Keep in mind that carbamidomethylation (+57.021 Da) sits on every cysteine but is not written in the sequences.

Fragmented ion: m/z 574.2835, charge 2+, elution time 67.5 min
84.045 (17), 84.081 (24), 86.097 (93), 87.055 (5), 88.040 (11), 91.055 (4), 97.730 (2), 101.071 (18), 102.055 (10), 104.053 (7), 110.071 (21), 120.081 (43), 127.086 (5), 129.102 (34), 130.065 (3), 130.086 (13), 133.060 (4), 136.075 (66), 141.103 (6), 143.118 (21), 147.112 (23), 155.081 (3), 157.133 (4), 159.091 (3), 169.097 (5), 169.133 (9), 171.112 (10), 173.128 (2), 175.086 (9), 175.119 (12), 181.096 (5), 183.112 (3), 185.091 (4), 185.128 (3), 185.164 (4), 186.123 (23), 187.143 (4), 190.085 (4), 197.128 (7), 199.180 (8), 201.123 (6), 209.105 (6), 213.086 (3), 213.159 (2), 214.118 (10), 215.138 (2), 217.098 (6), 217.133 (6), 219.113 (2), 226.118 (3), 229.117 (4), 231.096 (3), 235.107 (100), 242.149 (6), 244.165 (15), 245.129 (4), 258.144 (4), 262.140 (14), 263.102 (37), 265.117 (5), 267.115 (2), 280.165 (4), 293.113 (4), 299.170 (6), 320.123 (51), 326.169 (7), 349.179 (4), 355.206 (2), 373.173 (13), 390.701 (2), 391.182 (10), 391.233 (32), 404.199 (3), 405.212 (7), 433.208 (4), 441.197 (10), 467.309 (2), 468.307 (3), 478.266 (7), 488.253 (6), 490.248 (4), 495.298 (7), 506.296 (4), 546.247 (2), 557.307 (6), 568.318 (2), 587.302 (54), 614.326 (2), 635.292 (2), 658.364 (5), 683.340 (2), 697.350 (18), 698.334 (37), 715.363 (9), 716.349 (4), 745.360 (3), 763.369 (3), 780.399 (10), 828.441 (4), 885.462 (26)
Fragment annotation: 147.112 = y1, 262.140 = y2, 391.182 = y3, 490.248 = y4, 587.302 = y5, 715.363 = y6, 828.441 = y7, 885.462 = y8, 263.102 = b2, 320.123 = b3, 433.208 = b4, 129.102 = y1-H2O, 130.086 = y1-NH3, 373.173 = y3-H2O, 697.350 = y6-H2O, 698.334 = y6-NH3, 349.179 = y6-H2O^2+, 88.040 = a1, 235.107 = a2, 405.212 = a4, 143.118 = int. GI-CO, 169.133 = int. PV-CO, 171.112 = int. GI, 197.128 = int. PV, 201.123 = int. VE-CO, 226.118 = int. QP, 229.117 = int. VE, 242.149 = int. IQ, 299.170 = int. GIQ, 326.169 = int. PVE, 441.197 = int. PVED, 84.045 = Imm-E-H2O, 84.081 = Imm-K-NH3, 86.097 = Imm-L/I, 101.071 = Imm-Q, 102.055 = Imm-E, 120.081 = Imm-F
Peptide call: DFGIQPVEDK
ID confidence: 0.99
Could also be: none in contention
Molecular formula: C51H78N12O18; Calculated mass: 1146.5557 Da; Mass error: -2.8 ppm; Intensity explained: 65%; From protein: Ataxin-7-like protein 3B (Atxn7l3b, Q3UD01); Position in protein: 58-67; Order not shown by the fragments: D1-F2

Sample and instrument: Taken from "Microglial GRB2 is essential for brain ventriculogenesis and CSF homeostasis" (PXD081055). The sample was prepared from Mus musculus. The sample: material: whole brain; genotype: wild type (Grb2 fl/fl control). Digestion enzyme: trypsin. Peptides were fragmented with HCD and the spectra were recorded on Q Exactive Plus.